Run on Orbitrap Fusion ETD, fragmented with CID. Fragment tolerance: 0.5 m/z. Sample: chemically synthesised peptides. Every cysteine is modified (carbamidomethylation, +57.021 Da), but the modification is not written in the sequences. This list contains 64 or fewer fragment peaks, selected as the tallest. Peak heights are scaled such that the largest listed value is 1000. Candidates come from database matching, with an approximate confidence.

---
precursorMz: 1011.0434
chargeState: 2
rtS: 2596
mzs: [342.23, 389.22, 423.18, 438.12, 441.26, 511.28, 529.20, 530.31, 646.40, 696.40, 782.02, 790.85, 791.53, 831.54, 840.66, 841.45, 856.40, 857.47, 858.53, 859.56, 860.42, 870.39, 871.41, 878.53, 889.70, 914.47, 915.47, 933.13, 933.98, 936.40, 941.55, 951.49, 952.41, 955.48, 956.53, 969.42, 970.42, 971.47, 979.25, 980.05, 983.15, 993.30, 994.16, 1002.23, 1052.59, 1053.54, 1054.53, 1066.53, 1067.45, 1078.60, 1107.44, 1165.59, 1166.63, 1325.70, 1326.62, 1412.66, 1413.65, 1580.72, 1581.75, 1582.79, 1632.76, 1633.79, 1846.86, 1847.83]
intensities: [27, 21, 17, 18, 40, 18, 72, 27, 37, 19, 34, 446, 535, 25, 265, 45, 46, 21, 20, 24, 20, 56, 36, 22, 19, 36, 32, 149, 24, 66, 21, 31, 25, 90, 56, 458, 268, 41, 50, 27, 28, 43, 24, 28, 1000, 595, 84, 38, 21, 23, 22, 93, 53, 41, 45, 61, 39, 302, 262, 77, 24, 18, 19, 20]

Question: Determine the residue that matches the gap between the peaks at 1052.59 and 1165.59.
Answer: The residue mass of leucine or isoleucine (L/I) is 113.08, which matches the gap of 113.00.

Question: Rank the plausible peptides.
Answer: ELVVPASCLPPPDSAVTLR
Estimated confidence: secure

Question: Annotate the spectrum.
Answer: 389.22 [y3], 646.40 [y6], 955.48 [y9], 1052.59 [y10], 1165.59 [y11], 1325.70 [y12], 1412.66 [y13], 1580.72 [y15], 790.85 [y15²⁺], 840.66 [y16²⁺], 342.23 [b3], 441.26 [b4], 696.40 [b7], 856.40 [b8], 969.42 [b9], 1066.53 [b10], 1632.76 [b16], 1846.86 [b18], 423.18 [b4-H2O], 951.49 [b9-H2O], 941.55 [a9], 857.47 [b8 M+1], 956.53 [y9 M+1], 970.42 [b9 M+1], 1053.54 [y10 M+1], 1067.45 [b10 M+1], 1166.63 [y11 M+1], 1413.65 [y13 M+1], 1581.75 [y15 M+1], 1633.79 [b16 M+1], 1847.83 [b18 M+1]

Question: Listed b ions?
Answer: b3, b4, b7, b8, b9, b10, b16 and b18.

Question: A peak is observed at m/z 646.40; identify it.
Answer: The signal at m/z 646.40 corresponds to y6, namely the last 6 residues (SAVTLR), charge 1+.

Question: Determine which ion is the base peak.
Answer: m/z 1052.59: y10, the last 10 residues (PPPDSAVTLR), charge 1+.